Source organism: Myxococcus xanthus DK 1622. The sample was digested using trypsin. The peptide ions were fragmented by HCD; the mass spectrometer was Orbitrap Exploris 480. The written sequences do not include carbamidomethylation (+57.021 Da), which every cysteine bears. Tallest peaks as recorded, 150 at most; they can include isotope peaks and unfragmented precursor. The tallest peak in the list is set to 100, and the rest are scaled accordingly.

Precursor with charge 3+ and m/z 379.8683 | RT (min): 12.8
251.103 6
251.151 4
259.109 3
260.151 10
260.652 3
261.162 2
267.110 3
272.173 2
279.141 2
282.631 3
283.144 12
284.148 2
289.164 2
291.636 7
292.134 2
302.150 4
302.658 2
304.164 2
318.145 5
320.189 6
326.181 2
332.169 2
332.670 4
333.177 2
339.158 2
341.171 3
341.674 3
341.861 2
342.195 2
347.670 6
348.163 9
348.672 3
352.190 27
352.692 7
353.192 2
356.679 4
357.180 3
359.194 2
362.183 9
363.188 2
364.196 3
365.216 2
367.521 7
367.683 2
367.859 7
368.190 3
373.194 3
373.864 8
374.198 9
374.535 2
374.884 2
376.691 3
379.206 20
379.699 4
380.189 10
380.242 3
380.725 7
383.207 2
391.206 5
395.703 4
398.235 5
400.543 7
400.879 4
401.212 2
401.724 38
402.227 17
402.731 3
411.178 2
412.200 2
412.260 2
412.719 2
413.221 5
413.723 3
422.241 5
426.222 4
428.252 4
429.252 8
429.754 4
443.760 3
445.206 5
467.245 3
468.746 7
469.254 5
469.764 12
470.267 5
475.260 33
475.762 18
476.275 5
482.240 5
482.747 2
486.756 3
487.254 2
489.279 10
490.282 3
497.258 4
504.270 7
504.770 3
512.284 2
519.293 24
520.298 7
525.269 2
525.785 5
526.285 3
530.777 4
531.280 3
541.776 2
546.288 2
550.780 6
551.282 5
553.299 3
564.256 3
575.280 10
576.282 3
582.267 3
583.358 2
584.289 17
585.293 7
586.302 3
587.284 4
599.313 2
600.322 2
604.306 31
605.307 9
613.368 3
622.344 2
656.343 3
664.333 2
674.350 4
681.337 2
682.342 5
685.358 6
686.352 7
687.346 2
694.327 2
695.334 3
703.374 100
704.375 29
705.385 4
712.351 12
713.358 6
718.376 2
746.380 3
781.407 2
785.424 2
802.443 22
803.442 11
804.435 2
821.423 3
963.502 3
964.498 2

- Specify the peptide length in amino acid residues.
  The peptide is 10 residues long.

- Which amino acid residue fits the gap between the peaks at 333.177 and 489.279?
  Gap 156.102: arginine (R), residue mass 156.101.

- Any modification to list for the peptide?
  None.

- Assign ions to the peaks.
  y3 +EGK 333.177; y4 +R 489.279; y5 +D 604.306; y5²⁺ 302.658; y6 +V 703.374; y6²⁺ 352.190; y7 +V 802.443; y7²⁺ 401.724; y8²⁺ +F 475.260; y9²⁺ +T 525.785; y5-NH3 587.284; y6-H2O 685.358; y6-NH3 686.352; b3-H2O 318.145; precursor-H2O³⁺ 373.864; y6²⁺ 13C 352.692; y6²⁺ 13C2 353.192; precursor-H2O³⁺ 13C 374.198; precursor-H2O³⁺ 13C2 374.535; y7²⁺ 13C 402.227; y7²⁺ 13C2 402.731; y8²⁺ 13C 475.762; y4 13C 490.282; y9²⁺ 13C 526.285; y5 13C 605.307; y6 13C 704.375; y6 13C2 705.385; y7 13C 803.442

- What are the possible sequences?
  STFVVDREGK - 0.99
Likely also present: YFIQSAHNR [z=3] - y2 289.164; y3 426.222; y4 497.258; y5 584.289; y6 712.351